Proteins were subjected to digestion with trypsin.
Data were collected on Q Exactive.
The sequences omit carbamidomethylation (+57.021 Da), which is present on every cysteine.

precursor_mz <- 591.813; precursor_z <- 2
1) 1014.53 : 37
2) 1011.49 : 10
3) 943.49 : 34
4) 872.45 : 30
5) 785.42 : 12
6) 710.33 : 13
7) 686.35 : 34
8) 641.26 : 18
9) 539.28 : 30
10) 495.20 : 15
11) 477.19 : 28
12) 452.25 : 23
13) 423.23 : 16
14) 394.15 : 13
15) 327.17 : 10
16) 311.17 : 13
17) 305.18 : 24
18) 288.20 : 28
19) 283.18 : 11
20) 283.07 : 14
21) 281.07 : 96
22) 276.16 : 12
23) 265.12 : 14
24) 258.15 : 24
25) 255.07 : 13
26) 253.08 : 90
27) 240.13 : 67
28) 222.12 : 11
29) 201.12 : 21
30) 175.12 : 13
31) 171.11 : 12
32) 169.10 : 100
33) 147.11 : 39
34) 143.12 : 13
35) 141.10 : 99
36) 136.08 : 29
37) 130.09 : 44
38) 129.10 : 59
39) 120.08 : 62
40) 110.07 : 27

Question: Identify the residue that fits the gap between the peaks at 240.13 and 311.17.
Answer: The gap equals 71.04 and corresponds to alanine (A), which has a residue mass of 71.04.

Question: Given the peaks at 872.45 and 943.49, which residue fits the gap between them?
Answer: Gap 71.04: alanine (A), residue mass 71.04.

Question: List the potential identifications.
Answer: APAASVFSFGTK
Confidence: 0.99

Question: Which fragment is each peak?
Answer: [(120.08, "immonium F"), (129.10, "y1-H2O"), (130.09, "y1-NH3"), (141.10, "a2"), (147.11, "y1"), (169.10, "b2"), (222.12, "b3-H2O"), (240.13, "b3"), (258.15, "int(ASV)"), (283.18, "a4"), (305.18, "y3"), (311.17, "b4"), (327.17, "int(PAAS)"), (452.25, "y4"), (539.28, "y5"), (686.35, "y6"), (785.42, "y7"), (872.45, "y8"), (943.49, "y9"), (1014.53, "y10")]

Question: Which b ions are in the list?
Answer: b2, b3 and b4.

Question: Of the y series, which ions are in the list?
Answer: y1, y3, y4, y5, y6, y7, y8, y9 and y10.

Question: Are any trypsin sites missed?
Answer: None.

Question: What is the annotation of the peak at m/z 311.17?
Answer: Peak m/z 311.17 -> b4: the first 4 residues (APAA), charge 1+.